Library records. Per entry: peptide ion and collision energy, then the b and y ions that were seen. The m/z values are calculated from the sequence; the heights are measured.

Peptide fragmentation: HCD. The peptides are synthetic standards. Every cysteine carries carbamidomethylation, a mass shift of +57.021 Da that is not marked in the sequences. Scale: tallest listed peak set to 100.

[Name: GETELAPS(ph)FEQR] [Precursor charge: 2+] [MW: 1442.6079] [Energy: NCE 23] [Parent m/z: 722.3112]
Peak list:
[175.119,4] = y1
[187.071,4] = b2
[288.119,6] = b3
[303.178,3] = y2
[417.162,11] = b4
[422.173,6] = y6²⁺
[432.220,3] = y3
[514.234,2] = y8²⁺
[530.246,27] = b5
[578.755,3] = y9²⁺
[601.283,56] = b6
[629.279,9] = y10²⁺
[693.800,2] = y11²⁺
[698.336,2] = b7
[843.340,100] = y6
[914.377,48] = y7
[1027.461,19] = y8
[1156.503,2] = y9
//

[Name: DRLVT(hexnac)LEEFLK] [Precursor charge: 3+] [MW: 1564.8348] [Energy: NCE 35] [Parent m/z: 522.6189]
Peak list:
[147.113,100] = y1
[260.197,69] = y2
[272.135,14] = b2
[385.219,6] = b3
[407.265,36] = y3
[484.288,20] = b4
[536.308,20] = y4
[665.350,11] = y5
[778.435,8] = y6
//

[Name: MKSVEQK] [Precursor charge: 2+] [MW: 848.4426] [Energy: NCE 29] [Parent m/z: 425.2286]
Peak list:
[147.113,10] = y1
[260.143,13] = b2
[275.171,16] = y2
[347.175,3] = b3
[359.708,20] = y6²⁺
[404.214,10] = y3
[503.282,8] = y4
[575.286,3] = b5
[590.314,100] = y5
[703.344,2] = b6
[718.409,31] = y6
//

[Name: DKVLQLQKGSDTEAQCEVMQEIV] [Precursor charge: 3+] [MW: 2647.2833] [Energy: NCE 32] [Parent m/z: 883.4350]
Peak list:
[118.086,33] = y1
[231.170,74] = y2
[244.129,28] = b2
[343.198,40] = b3
[360.213,5] = y3
[456.282,30] = b4
[488.271,7] = y4
[549.319,7] = b10²⁺
[584.340,26] = b5
[657.357,5] = b12²⁺
[697.424,33] = b6
[721.878,28] = b13²⁺
[757.396,37] = b14²⁺
[821.426,53] = b15²⁺
[825.483,23] = b7
[901.441,26] = b16²⁺
[953.578,12] = b8
[965.962,100] = b17²⁺
[1015.497,58] = b18²⁺
[1081.017,21] = b19²⁺
[1145.046,9] = b20²⁺
[1209.567,12] = b21²⁺
//